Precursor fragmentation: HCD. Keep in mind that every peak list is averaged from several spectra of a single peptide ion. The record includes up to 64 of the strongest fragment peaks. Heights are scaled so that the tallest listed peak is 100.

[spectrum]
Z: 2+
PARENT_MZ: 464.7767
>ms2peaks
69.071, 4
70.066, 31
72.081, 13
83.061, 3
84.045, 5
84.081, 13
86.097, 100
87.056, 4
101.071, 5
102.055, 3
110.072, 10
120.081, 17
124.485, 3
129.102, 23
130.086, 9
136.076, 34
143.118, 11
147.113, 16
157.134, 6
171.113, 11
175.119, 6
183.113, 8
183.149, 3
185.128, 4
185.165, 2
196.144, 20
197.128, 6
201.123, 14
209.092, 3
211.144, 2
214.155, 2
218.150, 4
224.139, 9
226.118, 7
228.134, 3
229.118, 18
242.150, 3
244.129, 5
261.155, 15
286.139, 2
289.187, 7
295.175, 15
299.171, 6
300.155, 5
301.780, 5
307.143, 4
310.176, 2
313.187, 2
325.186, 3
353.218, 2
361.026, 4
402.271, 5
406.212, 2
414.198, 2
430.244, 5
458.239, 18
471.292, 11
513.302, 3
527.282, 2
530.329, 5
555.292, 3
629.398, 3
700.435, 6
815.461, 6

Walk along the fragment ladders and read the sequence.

For the precursor at m/z 464.7767 in charge state 2+, the neutral mass is 927.539 Da.

y ladder (C-terminus first), start = water + proton (19.018):
y1 147.113: +128.095 = K
y2 218.150: +71.037 = A
y3 289.187: +71.037 = A
y4 402.271: +113.084 = L/I
y5 530.329: +128.058 = Q
y6 629.398: +99.069 = V
y7 700.435: +71.037 = A
y8 815.461: +115.026 = D
Remaining mass between the last y ion and MH+: 113.09 = L/I

Reading from the N-terminal end, the b series starts at a proton (1.007):
b2 229.118: +228.111 = tentatively D + L/I, or E + V, or M + P, order unknown
b3 300.155: +71.037 = A
b5 527.282: +227.127 = tentatively A + R, or L/I + N, or Q + V, order unknown

IDAVQLAAK matches; calculated mass 927.539 Da. The steps do not tell L from I, so the letters chosen there are not shown by the ladders.

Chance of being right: 99%
Fragment ions: 72.08 = imm V, 84.05 = imm Q-NH3, 84.08 = imm K-NH3, 86.10 = imm L/I, 101.07 = imm Q, 129.10 = y1-H2O, 130.09 = y1-NH3, 147.11 = y1, 201.12 = a2, 218.15 = y2, 229.12 = b2, 286.14 = DAV internal, 289.19 = y3, 299.17 = AVQ internal, 300.16 = b3, 313.19 = QLA internal, 402.27 = y4, 414.20 = DAVQ internal, 513.30 = y5-NH3, 527.28 = b5, 530.33 = y5, 629.40 = y6, 700.44 = y7, 815.46 = y8